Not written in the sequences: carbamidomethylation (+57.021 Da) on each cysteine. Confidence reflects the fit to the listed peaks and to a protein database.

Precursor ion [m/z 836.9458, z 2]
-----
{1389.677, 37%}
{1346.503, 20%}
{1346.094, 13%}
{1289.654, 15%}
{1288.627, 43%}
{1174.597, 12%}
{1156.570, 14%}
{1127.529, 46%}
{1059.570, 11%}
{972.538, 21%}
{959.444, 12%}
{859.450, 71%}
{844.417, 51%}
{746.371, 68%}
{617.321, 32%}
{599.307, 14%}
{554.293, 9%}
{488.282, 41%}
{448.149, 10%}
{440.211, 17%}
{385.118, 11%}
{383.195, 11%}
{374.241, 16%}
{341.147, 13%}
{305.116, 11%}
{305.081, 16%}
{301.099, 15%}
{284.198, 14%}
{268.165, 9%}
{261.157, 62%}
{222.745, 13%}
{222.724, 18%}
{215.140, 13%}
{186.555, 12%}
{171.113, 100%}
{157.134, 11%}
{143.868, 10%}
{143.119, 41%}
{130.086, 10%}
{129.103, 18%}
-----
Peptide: no confident match
Neutral mass: 1671.877 Da

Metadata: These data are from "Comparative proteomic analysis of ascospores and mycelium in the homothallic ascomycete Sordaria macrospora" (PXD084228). Sampled organism(s): Sordaria macrospora. The sample: genotype: wild type; medium: SWG medium. Peptides were generated by digestion with trypsin. Recorded with HCD fragmentation (instrument: Q Exactive HF).